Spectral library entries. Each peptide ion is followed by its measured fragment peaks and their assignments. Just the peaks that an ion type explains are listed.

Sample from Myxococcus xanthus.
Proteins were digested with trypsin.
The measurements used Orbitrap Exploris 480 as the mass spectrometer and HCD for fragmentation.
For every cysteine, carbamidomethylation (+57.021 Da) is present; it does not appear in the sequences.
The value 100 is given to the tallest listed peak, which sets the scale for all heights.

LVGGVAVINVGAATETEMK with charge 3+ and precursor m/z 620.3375
278.1561(9.1) <y2>
285.1562(19.7) <GGVA internal>
327.2035(11.8) <b4>
384.2240(19.7) <INVG internal>
469.3128(9.8) <a6>
497.3098(34.4) <b6>
508.2423(16.6) <y4>
596.3776(32.9) <b7>
637.2858(17.3) <y5>
709.4702(12.1) <b8>
738.3326(35.8) <y6>
809.3685(44.3) <y7>
873.4490(9.2) <y18++>
880.4065(22.3) <y8>
919.4141(11.3) <y9-H2O>
937.4296(100.0) <y9>
1036.4934(12.1) <y10>
1150.5388(18.1) <y11>
Estimated probability: 0.99

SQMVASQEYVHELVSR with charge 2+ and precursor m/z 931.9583
262.1505(14.0) <y2>
347.1379(74.4) <b3>
361.2178(9.8) <y3>
446.2049(26.9) <b4>
474.3006(13.2) <y4>
517.2426(12.7) <b5>
603.3508(20.8) <y5>
673.8371(13.9) <y11++>
709.3542(11.4) <y12++>
709.8558(11.6) <y12++ iso1>
740.4032(35.9) <y6>
758.8964(19.0) <y13++>
824.4036(25.3) <y14++>
839.4734(27.1) <y7>
922.9454(17.6) <precursor-H2O++>
1002.5337(31.9) <y8>
1131.5789(35.3) <y9>
1259.6405(22.3) <y10>
1329.6287(6.6) <y11-NH3>
1346.6708(71.2) <y11>
1389.5935(9.0) <b12>
1400.6793(7.7) <y12-NH3>
1417.7083(100.0) <y12>
1516.7765(25.4) <y13>
1647.8169(14.5) <y14>
Estimated probability: 0.99